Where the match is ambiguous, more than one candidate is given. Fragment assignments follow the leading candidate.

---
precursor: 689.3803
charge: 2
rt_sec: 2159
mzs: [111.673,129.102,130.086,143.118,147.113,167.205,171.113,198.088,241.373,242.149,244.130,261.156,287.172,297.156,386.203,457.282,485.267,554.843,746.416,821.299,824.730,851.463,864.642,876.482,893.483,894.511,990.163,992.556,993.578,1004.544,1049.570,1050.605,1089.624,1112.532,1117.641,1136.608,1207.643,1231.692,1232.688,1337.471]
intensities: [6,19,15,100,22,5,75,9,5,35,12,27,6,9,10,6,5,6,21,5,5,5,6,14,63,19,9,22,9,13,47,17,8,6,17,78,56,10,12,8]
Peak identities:
147.113	y1
261.156	y2
746.416	y6
893.483	y7
992.556	y8
1049.570	y9
1136.608	y10
1207.643	y11
171.113	b2
242.149	b3
386.203	b5
485.267	b6
129.102	y1-H2O
130.086	y1-NH3
244.130	y2-NH3
143.118	a2
First choice: GLASGVFTRDINK
Confidence in the match: high
Modifications: none
Precursor mass error: +3.5 ppm
Measured neutral mass: 1376.746 Da
Residues the ladder does not order: G1-L2, T8-I11

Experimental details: Source species: Homo sapiens. The fragments were produced by HCD.